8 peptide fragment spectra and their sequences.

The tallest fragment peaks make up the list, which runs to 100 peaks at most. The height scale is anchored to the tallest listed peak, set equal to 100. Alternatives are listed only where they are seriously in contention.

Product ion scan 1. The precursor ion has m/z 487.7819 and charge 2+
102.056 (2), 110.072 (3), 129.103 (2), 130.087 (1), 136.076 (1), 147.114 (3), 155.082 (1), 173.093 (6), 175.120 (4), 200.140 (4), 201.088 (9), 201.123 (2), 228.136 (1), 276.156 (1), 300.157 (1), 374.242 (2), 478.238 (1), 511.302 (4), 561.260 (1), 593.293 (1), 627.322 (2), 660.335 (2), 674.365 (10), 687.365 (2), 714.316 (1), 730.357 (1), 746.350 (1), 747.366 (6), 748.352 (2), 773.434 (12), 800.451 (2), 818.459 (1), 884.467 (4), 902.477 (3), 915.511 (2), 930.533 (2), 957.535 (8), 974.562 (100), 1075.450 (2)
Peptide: RLNMATLR, 0.90
Calculated mass: 973.5491 Da; Precursor neutral mass: 973.549 Da
Fragment assignments: 175.12 (y1), 687.37 (b6), 800.45 (b7), 818.46 (y7), 974.56 (precursor)

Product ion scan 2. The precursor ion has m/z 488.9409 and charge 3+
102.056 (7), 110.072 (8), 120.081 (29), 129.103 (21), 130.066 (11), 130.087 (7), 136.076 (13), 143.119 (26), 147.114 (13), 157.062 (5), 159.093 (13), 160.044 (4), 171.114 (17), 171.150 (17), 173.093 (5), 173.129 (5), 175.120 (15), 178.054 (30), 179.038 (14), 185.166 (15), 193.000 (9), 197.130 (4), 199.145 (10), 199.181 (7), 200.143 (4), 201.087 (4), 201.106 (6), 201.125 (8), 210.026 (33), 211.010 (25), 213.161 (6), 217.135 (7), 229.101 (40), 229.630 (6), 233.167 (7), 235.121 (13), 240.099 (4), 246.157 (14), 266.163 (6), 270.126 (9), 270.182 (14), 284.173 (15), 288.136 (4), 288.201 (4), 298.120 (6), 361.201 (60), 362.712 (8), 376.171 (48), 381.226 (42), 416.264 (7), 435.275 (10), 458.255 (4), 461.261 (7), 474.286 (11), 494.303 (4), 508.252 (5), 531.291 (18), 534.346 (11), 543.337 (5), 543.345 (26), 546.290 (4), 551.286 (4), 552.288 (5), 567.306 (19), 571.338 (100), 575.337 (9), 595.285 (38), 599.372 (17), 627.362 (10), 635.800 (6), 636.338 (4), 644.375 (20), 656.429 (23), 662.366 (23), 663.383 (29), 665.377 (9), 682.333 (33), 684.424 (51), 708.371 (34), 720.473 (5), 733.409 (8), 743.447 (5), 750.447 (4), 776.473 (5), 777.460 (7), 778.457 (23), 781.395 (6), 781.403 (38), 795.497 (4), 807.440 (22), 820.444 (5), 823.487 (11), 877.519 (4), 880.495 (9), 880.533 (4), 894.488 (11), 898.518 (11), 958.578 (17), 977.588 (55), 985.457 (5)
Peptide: RFGPLIVDWPHK, 0.99
Calculated mass: 1463.8038 Da; Precursor neutral mass: 1463.801 Da
Fragment assignments: 110.07 (imm(H)), 120.08 (imm(F)), 129.10 (y1-H2O), 130.09 (y1-NH3), 147.11 (y1), 159.09 (imm(W)), 229.63 (b4++), 266.16 (y2-H2O), 284.17 (y2), 361.20 (b3), 381.23 (y3), 458.26 (b4), 543.35 (a5), 567.31 (y4), 571.34 (b5), 656.43 (a6), 682.33 (y5), 684.42 (b6), 781.40 (y6), 894.49 (y7), 898.52 (b8)

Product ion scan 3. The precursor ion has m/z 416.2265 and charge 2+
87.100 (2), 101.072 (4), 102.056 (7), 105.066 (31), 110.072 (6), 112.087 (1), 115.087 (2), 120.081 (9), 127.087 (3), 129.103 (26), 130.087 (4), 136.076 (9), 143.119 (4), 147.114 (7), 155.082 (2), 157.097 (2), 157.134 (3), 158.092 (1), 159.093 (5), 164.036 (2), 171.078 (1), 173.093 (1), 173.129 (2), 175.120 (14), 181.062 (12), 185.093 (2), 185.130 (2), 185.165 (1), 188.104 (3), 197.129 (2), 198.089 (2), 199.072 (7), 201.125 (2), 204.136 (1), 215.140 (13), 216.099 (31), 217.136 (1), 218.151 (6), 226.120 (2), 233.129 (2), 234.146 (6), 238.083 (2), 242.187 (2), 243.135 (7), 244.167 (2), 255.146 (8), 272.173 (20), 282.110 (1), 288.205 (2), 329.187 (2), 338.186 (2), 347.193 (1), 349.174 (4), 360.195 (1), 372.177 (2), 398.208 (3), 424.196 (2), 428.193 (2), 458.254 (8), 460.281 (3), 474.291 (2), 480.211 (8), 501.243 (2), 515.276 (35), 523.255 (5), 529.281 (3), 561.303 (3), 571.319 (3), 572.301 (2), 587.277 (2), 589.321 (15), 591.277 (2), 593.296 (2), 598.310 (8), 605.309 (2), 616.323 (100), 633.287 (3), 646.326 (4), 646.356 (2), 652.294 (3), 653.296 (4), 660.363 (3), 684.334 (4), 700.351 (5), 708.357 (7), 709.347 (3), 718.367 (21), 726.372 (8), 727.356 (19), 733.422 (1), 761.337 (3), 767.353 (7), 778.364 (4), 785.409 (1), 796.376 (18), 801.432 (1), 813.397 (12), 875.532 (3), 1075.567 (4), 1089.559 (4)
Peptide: LEELEAK, 0.90
Calculated mass: 830.4385 Da; Precursor neutral mass: 830.438 Da
Fragment assignments: 102.06 (imm(E)), 129.10 (y1-H2O), 130.09 (y1-NH3), 147.11 (y1), 201.13 (y2-NH3), 215.14 (a2), 218.15 (y2), 243.14 (b2), 329.19 (y3-H2O), 347.19 (y3), 372.18 (b3), 460.28 (y4), 571.32 (y5-H2O), 572.30 (y5-NH3), 589.32 (y5), 700.35 (y6-H2O), 718.37 (y6)

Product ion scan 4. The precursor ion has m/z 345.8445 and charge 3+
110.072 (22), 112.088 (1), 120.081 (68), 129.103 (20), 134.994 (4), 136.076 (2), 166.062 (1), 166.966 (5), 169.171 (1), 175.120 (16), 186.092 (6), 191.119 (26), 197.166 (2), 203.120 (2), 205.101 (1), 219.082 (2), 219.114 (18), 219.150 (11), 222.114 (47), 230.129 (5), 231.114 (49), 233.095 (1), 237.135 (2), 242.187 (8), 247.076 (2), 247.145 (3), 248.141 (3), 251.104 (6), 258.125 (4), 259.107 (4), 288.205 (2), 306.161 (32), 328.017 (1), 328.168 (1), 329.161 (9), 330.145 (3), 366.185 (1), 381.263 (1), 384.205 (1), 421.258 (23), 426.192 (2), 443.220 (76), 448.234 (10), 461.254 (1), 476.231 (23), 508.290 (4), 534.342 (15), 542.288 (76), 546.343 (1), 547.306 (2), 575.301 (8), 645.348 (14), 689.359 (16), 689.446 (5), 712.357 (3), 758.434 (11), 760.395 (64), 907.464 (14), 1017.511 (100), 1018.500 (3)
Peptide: QFAFVHMR, 0.99
Calculated mass: 1034.5120 Da; Precursor neutral mass: 1034.512 Da
Fragment assignments: 110.07 (imm(H)), 112.09 (imm(R-NH3)), 120.08 (imm(F)), 175.12 (y1), 191.12 (int FA-CO), 219.11 (int FA), 219.15 (int FV-CO), 222.11 (y3++), 237.14 (int VH), 247.15 (int FV), 248.14 (a2), 258.13 (b2-H2O), 259.11 (b2-NH3), 306.16 (y2), 329.16 (b3-H2O), 330.15 (b3-NH3), 366.19 (int FAF), 384.21 (int FVH), 426.19 (y3-NH3), 443.22 (y3), 476.23 (b4-H2O), 542.29 (y4), 575.30 (b5-H2O), 689.36 (y5), 712.36 (b6-H2O), 760.40 (y6), 907.46 (y7)

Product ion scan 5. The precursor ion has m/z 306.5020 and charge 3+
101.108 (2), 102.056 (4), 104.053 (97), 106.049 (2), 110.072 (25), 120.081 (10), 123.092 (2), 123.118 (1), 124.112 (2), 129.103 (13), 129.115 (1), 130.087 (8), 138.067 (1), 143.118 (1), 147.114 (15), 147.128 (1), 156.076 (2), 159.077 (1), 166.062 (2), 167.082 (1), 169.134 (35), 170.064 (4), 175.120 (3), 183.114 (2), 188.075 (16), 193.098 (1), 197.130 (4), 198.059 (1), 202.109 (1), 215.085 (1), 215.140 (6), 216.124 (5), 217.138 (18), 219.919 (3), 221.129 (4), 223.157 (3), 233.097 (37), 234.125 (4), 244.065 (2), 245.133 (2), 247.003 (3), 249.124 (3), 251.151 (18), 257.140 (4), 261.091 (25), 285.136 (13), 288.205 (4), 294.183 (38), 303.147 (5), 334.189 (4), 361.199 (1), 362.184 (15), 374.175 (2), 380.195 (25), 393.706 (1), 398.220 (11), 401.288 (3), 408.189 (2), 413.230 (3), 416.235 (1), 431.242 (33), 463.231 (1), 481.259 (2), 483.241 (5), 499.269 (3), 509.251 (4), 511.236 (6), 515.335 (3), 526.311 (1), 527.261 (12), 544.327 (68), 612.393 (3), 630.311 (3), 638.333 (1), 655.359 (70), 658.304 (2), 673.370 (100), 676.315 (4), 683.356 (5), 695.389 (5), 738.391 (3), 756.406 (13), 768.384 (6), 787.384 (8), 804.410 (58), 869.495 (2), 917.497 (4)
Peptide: LMELHFK, 0.99
Calculated mass: 916.4841 Da; Precursor neutral mass: 916.484 Da
Fragment assignments: 101.11 (imm(K)), 102.06 (imm(E)), 104.05 (imm(M)), 110.07 (imm(H)), 120.08 (imm(F)), 129.10 (y1-H2O), 130.09 (y1-NH3), 147.11 (y1), 216.12 (y3++), 217.14 (a2), 223.16 (int LH-CO), 233.10 (int ME-CO), 245.13 (b2), 251.15 (int LH), 257.14 (int HF-CO), 261.09 (int ME), 285.14 (int HF), 294.18 (y2), 362.18 (int ELH-H2O), 374.18 (b3), 380.20 (int ELH), 393.71 (y6-H2O++), 398.22 (int LHF), 413.23 (y3-H2O), 431.24 (y3), 511.24 (int MELH), 527.26 (int ELHF), 544.33 (y4), 655.36 (y5-H2O), 673.37 (y5), 787.38 (y6-NH3), 804.41 (y6), 917.50 (precursor)

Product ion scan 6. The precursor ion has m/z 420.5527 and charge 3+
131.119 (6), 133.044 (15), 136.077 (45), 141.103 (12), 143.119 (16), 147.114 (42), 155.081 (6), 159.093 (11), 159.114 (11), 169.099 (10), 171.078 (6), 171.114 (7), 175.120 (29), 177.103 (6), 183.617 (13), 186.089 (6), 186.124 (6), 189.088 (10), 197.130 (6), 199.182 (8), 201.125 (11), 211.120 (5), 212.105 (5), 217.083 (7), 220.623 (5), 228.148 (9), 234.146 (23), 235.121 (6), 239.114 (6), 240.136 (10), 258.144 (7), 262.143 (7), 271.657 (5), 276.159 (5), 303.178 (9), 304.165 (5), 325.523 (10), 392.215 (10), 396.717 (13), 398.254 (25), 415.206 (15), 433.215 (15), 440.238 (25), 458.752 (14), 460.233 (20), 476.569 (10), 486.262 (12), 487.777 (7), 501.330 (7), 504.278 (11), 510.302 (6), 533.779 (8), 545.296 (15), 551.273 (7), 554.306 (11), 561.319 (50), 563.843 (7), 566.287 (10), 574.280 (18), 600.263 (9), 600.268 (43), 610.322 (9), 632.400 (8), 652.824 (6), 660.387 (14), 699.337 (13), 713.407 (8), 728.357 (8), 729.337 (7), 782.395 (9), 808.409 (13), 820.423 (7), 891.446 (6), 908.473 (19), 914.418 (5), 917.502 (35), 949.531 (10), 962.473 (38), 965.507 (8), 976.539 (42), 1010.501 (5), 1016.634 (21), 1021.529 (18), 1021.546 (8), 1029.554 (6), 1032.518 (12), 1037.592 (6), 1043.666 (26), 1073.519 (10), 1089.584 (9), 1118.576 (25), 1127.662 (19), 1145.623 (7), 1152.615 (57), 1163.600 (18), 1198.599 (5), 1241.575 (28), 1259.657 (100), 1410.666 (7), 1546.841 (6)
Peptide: RGLAYVC(cam)HQR, 0.99
Calculated mass: 1258.6353 Da; Precursor neutral mass: 1258.636 Da
Fragment assignments: 133.04 (imm(C(cam))), 136.08 (imm(Y)), 175.12 (y1), 212.11 (y3-NH3++), 220.62 (y3++), 303.18 (y2), 398.25 (b4), 440.24 (y3), 561.32 (b5), 600.27 (y4), 660.39 (b6), 699.34 (y5), 820.42 (b7), 1259.66 (precursor)

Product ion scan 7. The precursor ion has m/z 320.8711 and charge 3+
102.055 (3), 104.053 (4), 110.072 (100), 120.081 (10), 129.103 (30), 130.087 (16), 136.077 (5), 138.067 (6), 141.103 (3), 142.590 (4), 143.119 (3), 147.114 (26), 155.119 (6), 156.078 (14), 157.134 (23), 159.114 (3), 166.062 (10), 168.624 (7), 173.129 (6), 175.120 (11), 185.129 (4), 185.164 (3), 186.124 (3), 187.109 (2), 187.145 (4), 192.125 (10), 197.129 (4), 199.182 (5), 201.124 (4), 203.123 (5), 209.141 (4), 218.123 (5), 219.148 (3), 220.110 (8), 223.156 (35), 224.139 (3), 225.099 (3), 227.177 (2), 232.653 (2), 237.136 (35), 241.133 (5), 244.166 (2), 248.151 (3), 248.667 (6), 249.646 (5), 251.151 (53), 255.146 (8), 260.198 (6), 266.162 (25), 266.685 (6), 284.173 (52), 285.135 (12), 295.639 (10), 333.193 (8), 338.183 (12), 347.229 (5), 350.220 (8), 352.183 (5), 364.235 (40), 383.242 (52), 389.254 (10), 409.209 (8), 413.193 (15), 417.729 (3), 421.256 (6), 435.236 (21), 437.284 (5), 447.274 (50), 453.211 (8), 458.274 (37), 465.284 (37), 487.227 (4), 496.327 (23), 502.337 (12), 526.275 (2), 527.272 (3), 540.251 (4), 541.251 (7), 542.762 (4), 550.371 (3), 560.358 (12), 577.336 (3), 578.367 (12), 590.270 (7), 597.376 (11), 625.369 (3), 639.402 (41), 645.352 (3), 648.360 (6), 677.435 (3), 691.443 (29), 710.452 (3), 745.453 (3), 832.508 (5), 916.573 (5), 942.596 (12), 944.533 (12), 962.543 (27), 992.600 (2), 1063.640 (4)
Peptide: HILTLVHK, 0.99
Calculated mass: 959.5916 Da; Precursor neutral mass: 959.591 Da
Fragment assignments: 110.07 (imm(H)), 129.10 (y1-H2O), 130.09 (y1-NH3), 142.59 (y2++), 147.11 (y1), 192.13 (y3++), 199.18 (int IL-CO), 209.14 (int VH-CO), 223.16 (a2), 224.14 (b4-H2O++), 227.18 (int IL), 237.14 (int VH), 248.67 (y4++), 251.15 (b2), 266.16 (y2-H2O), 284.17 (y2), 350.22 (int LVH), 364.24 (b3), 383.24 (y3), 447.27 (b4-H2O), 465.28 (b4), 496.33 (y4), 550.37 (a5), 560.36 (b5-H2O), 578.37 (b5), 597.38 (y5), 677.44 (b6), 710.45 (y6)

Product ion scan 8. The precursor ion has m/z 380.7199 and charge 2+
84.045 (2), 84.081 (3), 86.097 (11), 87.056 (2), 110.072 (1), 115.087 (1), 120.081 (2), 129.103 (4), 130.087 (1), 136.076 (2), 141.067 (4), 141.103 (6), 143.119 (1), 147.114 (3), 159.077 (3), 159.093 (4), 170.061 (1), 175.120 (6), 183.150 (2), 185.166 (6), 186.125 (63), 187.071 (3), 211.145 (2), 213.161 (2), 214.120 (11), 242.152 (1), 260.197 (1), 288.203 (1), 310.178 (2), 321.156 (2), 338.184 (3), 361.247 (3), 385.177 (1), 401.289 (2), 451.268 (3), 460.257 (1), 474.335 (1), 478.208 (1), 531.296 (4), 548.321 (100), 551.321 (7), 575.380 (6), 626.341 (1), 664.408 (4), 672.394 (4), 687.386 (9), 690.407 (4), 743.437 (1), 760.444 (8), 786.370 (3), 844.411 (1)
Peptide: TKAGDLR, 0.90
Calculated mass: 759.4239 Da; Precursor neutral mass: 759.425 Da
Fragment assignments: 84.08 (imm(K-NH3)), 86.10 (imm(L/I)), 175.12 (y1), 288.20 (y2), 460.26 (y4), 531.30 (y5)

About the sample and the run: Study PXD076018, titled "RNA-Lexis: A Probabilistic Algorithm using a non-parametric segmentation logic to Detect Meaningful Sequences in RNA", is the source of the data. The material is from Homo sapiens. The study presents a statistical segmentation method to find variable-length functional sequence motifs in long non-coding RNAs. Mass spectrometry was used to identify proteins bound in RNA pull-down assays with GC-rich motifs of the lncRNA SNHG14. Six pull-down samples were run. The protease here was trypsin. Acquired on Orbitrap Exploris 480. Note that fragments of known charge are reported as if singly charged.